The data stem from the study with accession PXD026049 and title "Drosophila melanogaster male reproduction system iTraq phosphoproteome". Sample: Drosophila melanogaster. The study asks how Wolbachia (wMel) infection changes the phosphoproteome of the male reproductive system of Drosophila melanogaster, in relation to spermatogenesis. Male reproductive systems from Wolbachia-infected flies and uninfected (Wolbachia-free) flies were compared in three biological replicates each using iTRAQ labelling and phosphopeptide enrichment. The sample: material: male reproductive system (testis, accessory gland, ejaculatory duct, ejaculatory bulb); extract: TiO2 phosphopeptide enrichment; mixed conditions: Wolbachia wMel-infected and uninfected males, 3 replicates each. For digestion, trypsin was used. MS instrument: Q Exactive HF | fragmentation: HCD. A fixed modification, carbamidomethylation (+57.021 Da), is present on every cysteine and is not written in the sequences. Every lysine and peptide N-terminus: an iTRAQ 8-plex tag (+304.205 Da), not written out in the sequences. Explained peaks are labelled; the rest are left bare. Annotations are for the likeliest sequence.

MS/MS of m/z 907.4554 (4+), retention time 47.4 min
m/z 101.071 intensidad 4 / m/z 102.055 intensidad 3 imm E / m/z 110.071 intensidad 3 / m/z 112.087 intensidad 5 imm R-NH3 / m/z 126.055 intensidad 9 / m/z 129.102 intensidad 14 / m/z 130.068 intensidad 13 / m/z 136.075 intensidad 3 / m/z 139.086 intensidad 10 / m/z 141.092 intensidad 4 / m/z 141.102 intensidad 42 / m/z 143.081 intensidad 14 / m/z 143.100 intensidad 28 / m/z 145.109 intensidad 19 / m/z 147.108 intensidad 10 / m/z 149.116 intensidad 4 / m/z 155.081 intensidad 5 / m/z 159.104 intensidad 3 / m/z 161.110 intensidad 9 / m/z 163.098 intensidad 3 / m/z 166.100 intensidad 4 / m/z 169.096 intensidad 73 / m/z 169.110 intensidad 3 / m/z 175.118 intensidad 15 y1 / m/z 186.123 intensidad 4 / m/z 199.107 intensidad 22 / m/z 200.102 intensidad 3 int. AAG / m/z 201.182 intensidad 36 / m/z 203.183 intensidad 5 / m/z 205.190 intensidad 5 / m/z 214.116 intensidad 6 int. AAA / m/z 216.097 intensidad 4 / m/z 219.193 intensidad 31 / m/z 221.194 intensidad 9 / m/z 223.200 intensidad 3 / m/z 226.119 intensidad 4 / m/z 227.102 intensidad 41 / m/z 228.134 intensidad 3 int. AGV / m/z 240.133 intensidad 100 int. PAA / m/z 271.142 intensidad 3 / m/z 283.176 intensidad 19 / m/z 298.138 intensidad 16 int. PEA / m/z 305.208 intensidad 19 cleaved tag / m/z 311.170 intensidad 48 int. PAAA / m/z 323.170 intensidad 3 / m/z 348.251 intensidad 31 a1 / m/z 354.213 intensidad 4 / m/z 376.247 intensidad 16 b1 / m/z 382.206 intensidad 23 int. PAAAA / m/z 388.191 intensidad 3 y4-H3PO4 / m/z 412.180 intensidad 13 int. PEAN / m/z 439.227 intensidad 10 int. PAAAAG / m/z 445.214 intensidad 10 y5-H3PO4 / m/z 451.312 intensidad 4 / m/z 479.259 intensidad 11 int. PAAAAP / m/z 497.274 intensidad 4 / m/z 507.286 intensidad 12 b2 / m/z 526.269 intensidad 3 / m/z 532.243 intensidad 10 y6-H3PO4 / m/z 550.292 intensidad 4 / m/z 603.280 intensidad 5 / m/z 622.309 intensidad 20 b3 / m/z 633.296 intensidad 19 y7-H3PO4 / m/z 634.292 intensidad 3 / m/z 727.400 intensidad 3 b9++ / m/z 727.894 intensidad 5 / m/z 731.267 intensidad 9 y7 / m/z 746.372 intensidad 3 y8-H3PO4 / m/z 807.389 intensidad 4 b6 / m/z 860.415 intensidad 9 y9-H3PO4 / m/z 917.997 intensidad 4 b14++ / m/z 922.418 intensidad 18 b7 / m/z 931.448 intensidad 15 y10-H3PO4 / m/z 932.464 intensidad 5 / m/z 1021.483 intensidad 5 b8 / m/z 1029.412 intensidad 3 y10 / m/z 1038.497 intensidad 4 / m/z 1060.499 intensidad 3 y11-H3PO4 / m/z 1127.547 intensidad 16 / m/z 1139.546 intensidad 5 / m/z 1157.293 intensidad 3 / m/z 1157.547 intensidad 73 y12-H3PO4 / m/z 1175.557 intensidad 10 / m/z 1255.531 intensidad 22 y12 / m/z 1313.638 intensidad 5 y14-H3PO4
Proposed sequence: AMDGGADVKPAAAAPAAAAGVPEANITSGGSS[Phospho]R
Estimated probability: 0.60
Alternative assignments: AMDGGADVKPAAAAPAAAAGVPEANITSGGS[Phospho]SR (confidence 0.35)
Too few site-determining ions to place the modification firmly.
Protein: Fatty acid synthase (FASN1, B7Z001) | Location: 2216-2248 | Organism: Drosophila melanogaster